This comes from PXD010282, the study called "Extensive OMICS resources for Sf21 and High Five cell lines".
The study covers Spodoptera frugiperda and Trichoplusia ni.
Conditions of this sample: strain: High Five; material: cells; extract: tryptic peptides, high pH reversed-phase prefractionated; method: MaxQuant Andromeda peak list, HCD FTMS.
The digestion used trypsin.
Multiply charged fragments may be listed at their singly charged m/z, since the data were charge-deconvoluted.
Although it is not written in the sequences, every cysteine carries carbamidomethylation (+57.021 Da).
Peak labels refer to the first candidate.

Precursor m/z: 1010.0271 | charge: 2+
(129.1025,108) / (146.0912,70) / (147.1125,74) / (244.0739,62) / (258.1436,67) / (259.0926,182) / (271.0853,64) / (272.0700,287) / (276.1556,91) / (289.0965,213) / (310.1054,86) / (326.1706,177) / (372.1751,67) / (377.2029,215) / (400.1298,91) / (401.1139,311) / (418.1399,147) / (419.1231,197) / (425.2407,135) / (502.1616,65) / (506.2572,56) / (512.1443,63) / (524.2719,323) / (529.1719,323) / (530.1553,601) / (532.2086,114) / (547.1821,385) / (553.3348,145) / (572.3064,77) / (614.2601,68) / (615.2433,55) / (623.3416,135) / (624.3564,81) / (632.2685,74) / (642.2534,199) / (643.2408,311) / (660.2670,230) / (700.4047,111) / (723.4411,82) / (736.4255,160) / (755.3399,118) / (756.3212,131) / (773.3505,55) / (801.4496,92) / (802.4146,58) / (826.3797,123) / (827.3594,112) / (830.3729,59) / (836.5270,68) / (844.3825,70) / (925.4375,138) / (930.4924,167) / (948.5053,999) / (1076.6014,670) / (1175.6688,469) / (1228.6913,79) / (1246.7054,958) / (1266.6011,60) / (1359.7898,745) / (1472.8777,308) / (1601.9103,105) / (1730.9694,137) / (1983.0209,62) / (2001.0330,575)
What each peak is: 147.11 = y1+ +K, 276.16 = y2+ +E, 377.20 = y3+ +T, 524.27 = y4+ +F, 623.34 = y5+ +V, 736.43 = y6+ +I, 948.51 = y8+ +PD, 1076.60 = y9+ +K, 1175.67 = y10+ +V, 1246.71 = y11+ +A, 1359.79 = y12+ +I, 1472.88 = y13+ +I, 1601.91 = y14+ +E, 1730.97 = y15+ +E, 289.10 = b2+ +QC, 418.14 = b3+ +E, 547.18 = b4+ +E, 660.27 = b5+ +I, 773.35 = b6+ +I, 844.38 = b7+ +A, 129.10 = y1-H2O+, 258.14 = y2-H2O+, 506.26 = y4-H2O+, 930.49 = y8-H2O+, 1228.69 = y11-H2O+, 271.09 = b2-H2O+, 272.07 = b2-NH3+, 400.13 = b3-H2O+, 401.11 = b3-NH3+, 529.17 = b4-H2O+, 530.16 = b4-NH3+, 642.25 = b5-H2O+, 643.24 = b5-NH3+, 755.34 = b6-H2O+, 756.32 = b6-NH3+, 826.38 = b7-H2O+, 827.36 = b7-NH3+, 925.44 = b8-H2O+, 1266.60 = b11-NH3+, 632.27 = a5+, 259.09 = internal EE, 326.17 = internal PDI, 372.18 = internal EEI, 419.12 = internal CEE, 425.24 = internal PDIV, 532.21 = internal CEEI, 572.31 = internal PDIVF
Match: QCEEIIAVKPDIVFTEK
Certainty: very strong
Chemical formula: C90H147N21O29S
Precursor error: +0.1 ppm
Share of listed intensity explained: 86%
Bonds covered: 14 of 16
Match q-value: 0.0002
Source protein: T-complex protein 1 subunit gamma (LOC113503333, A0A7E5WJN2)
Position in protein: 280-296
Organism: Trichoplusia ni